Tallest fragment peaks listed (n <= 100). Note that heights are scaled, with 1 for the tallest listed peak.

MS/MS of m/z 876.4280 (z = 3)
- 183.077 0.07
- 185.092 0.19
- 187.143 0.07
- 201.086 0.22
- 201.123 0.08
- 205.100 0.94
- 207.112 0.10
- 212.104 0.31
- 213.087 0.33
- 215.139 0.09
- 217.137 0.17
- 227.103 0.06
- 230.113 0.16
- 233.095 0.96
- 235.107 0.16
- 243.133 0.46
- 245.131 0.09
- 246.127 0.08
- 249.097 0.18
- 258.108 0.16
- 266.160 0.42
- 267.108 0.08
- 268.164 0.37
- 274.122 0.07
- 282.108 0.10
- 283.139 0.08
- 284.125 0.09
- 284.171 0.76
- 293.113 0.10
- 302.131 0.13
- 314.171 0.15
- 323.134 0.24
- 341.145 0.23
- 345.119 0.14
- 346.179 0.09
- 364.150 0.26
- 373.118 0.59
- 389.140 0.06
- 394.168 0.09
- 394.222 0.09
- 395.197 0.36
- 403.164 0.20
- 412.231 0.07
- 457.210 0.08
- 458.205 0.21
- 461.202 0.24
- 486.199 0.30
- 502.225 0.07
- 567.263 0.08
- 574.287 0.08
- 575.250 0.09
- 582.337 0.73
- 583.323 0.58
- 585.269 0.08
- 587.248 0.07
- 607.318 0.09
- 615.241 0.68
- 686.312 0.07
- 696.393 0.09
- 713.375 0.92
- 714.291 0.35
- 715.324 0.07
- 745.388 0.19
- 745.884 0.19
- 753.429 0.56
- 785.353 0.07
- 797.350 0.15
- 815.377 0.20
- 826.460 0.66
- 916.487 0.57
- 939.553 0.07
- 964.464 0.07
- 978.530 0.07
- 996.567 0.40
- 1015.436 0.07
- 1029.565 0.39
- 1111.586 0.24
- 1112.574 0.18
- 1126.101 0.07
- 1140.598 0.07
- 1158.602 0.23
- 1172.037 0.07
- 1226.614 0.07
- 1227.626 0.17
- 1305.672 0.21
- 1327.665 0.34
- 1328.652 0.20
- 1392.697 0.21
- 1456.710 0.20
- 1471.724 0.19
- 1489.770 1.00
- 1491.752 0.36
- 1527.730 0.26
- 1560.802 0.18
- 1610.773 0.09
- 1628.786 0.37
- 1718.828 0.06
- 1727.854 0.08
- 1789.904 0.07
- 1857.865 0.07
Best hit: ATLPDC(+57.02)LEVTAETDDGIIMGLQHK
Probability: 50%
Lower-ranked matches: ATLPDC(+57.02)LEVTAETDDGLIMGLQHK (50%)
Fragment ions (best match):
266.16	y2-H2O
268.16	b3-H2O
284.17	y2
373.12	internal-PDC(+57.02)
394.22	y3-H2O
395.20	y3-NH3
403.16	internal-C(+57.02)LE
412.23	y3
486.20	internal-LPDC(+57.02)
582.34	y5
615.24	internal-PDC(+57.02)LE
713.38	y6
826.46	y7
939.55	y8
996.57	y9
1111.59	y10
1226.61	y11
1327.67	y12
1456.71	y13
1527.73	y14
1610.77	y15-H2O
1628.79	y15
1727.85	y16

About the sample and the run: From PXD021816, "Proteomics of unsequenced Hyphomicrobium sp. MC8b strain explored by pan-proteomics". The sample comes from Hyphomicrobium sp. MC8b. Conditions of this sample: strain: MC8b; material: cells; medium: mineral minimal medium; time: exponential phase; genome: PRJEB40967. Cleavage enzyme: trypsin. Which instrument? Q Exactive HF.